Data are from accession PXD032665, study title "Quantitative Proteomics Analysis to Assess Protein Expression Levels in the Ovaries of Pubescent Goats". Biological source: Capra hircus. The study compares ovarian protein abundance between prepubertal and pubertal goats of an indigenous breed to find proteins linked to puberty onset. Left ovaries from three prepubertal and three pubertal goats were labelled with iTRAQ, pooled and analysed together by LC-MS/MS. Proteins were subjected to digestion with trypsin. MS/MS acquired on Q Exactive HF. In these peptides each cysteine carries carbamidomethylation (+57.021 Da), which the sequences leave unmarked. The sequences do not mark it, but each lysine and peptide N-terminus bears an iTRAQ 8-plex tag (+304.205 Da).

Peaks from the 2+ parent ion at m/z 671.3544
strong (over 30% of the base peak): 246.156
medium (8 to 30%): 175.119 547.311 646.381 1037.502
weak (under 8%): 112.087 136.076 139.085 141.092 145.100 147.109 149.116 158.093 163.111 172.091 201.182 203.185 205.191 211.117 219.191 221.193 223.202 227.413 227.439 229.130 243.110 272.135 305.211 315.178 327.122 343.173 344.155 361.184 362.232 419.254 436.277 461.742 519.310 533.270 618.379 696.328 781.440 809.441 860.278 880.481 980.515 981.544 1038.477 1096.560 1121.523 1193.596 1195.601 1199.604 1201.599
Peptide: GGQVYATN(+0.98)AR
Estimated probability: 0.99
Mods: deamidation on N8; Monoisotopic mass: 1340.6991 Da; Backbone bonds with an ion: 9 of 9; From protein: SEC24 homolog D, COPII coat complex component (SEC24D, A0A452G372); Position in protein: 279-288; Precursor neutral mass: 1340.694 Da; Order taken from the database: none
Fragment assignments:
mz,ion
175.119,y1
246.156,y2
361.184,y3
533.270,y5
696.328,y6
362.232,b1
419.254,b2
547.311,b3
646.381,b4
809.441,b5
880.481,b6
981.544,b7
1096.560,b8
158.093,y1-NH3
229.130,y2-NH3
343.173,y3-H2O
344.155,y3-NH3
519.310,a3
112.087,Imm-R-NH3
136.076,Imm-Y
305.211,intact tag